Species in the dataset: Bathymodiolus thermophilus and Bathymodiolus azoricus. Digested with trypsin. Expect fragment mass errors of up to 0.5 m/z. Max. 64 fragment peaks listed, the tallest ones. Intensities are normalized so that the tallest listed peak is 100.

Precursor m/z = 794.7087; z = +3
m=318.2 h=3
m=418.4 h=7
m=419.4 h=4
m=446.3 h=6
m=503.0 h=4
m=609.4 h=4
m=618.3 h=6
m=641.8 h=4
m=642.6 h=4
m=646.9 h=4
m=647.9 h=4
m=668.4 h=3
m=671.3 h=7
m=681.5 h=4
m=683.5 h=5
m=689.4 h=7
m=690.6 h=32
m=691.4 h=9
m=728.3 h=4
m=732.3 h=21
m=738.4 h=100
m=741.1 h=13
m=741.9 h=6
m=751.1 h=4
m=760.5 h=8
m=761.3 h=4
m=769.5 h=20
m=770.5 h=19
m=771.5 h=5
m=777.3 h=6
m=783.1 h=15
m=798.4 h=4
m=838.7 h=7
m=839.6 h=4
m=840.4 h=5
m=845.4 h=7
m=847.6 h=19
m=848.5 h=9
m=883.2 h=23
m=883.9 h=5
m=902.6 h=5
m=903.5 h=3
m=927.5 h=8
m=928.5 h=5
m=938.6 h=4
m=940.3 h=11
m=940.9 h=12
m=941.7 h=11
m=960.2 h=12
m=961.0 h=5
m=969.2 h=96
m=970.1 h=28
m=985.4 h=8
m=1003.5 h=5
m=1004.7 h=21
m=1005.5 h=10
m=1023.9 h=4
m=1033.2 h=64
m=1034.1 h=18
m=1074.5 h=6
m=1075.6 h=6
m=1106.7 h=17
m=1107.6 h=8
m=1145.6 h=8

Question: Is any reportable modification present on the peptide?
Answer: Negative.

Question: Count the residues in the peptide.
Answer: A total of 25 residues.

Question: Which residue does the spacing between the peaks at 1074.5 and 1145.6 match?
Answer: They sit 71.1 apart, and that matches alanine (A) (residue mass 71.0).

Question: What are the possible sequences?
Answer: GLFGAGDAVGGTPHAFSSGSFTEGR
Conf.: 0.99

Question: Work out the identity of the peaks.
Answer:
738.4 y23^3+
969.2 y20^2+
1033.2 y22^2+
690.6 y13^2+
883.2 y18^2+
1004.7 y21^2+
769.5 y15^2+
847.6 y17^2+
1106.7 y23^2+
741.1 y14^2+
940.9 y19^2+
960.2 y20-H2O^2+
760.5 y15-H2O^2+ or a9
927.5 y9
1145.6 y11
671.3 b8-H2O
845.4 b10
689.4 b8
446.3 b5
618.3 b7
1074.5 y10
1003.5 b12
928.5 y9 isotope
840.4 y8
902.6 b11
641.8 y12^2+
609.4 y5
728.3 b16^2+
318.2 b3
903.5 b11 isotope

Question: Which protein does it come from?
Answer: AprA (aprA, A8JZM3, Bathymodiolus thermophilus), residues 423 to 447; the same sequence is also encoded elsewhere (other genes: 1).